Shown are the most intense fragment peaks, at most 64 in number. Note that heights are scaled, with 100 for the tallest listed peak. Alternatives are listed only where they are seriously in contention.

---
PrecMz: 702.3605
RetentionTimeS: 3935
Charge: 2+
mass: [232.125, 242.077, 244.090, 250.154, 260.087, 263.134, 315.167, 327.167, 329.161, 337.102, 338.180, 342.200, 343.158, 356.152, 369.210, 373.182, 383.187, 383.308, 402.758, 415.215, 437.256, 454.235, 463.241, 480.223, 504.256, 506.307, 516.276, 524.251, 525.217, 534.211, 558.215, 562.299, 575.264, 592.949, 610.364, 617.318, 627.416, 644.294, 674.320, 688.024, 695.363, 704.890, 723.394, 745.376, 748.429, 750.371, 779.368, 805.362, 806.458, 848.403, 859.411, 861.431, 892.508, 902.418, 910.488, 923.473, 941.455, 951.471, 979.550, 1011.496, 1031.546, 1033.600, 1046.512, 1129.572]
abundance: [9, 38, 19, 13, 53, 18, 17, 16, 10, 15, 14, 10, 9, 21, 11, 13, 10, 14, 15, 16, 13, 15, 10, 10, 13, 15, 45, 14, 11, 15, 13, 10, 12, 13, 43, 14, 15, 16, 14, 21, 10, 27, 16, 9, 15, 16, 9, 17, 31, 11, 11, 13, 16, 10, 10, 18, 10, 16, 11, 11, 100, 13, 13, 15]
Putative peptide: DSGLPEGIEAFLR [probable, 90%]
PTMs: none
From protein: Sec1 family domain-containing protein MIP3 (MIP3, F4IP69)
Position in protein: 371-383
Taxon: Arabidopsis thaliana
Measured neutral mass: 1402.706 Da
Residues the ladder does not order: D1-G3, P5-G7, I8-E9, A10-R13
Explained peaks:
506.307 y4+
748.429 y6+ +IE
1031.546 y9+ +PEG
516.276 y9++
260.087 b3+ +DSG
242.077 b3-H2O+

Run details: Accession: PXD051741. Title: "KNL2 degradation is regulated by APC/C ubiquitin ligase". The specimen is from Arabidopsis thaliana. Sample conditions: extract: IgG bead affinity purification, in-gel tryptic digest. Proteins were digested with trypsin. Instrument: maXis.